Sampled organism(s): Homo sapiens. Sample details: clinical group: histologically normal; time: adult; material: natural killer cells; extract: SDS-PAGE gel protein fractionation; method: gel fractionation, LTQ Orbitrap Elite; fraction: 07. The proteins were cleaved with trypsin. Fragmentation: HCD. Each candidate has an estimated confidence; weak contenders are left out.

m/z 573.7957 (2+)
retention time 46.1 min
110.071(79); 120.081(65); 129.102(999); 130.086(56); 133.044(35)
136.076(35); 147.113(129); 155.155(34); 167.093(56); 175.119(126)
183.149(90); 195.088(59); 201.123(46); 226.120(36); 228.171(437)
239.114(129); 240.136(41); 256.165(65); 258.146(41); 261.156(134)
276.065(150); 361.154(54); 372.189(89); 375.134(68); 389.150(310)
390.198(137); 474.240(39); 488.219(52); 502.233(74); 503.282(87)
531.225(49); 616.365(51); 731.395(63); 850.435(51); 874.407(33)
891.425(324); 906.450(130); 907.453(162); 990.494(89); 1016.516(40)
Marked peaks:
y1 +K 147.113
y2 +N 261.156
y3 +E 390.198
y4 +I 503.282
y5 +L 616.365
y6 +D 731.395
y7 +C(+57.02) 891.425
y8 +V 990.494
b2 +(+43.01)-IV 256.165
b4 +C(+57.02)D 531.225
y1-17 130.086
y3-18 372.189
y7-17 874.407
a1 129.102
a2 228.171
internal-C(+57.02)D 276.065
internal-VC(+57.02)D 375.134
internal-C(+57.02)DL 389.150
internal-VC(+57.02)DL 488.219
internal-C(+57.02)DLI 502.233
imm. C(cam) 133.044
Call: (+43.01)-IVC(+57.02)DLIENK
Confidence: 99%
Lower-ranked matches: none
Formula: C48H83N13O17S
Theoretical neutral mass: 1145.5751 Da
Precursor error: +1.6 ppm
Intensity explained: 72%
Bonds covered: 8 of 8
From protein: Unconventional myosin-Ie (MYO1E, Q12965)
Species: Homo sapiens
Neutral mass: 1145.577 Da